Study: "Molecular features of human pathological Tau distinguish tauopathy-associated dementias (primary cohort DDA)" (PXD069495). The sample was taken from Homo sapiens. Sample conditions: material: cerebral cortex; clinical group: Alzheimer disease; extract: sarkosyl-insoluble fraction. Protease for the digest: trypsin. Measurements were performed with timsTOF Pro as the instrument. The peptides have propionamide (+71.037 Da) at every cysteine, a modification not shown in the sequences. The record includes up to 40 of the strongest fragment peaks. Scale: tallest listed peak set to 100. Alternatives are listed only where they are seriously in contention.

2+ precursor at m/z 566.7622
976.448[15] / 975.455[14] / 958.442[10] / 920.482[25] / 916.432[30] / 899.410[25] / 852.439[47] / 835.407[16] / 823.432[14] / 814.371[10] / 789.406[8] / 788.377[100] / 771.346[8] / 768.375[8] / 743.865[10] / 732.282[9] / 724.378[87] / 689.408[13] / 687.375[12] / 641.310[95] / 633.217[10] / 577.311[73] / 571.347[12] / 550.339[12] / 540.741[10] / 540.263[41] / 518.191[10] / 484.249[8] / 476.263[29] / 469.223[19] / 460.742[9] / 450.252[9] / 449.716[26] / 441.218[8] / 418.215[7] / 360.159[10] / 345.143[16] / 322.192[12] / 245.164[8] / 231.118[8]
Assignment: SEQFTAM(+15.99)FR
Probability correct: 0.99
PTMs: oxidation on M7; Monoisotopic mass: 1131.5019 Da; Mass error: +7.0 ppm; Cleavages seen: 6 of 8; Neutral mass: 1131.510 Da; Specificity: one end was not made by the enzyme
Interpreted peaks:
322.192  y2
345.143  b3
449.716  y7-18^2
469.223  y3
476.263  y4-64
540.263  y4
577.311  y5-64
641.310  y5
724.378  y6-64
771.346  y6-17
788.377  y6
852.439  y7-64
899.410  y7-17
916.432  y7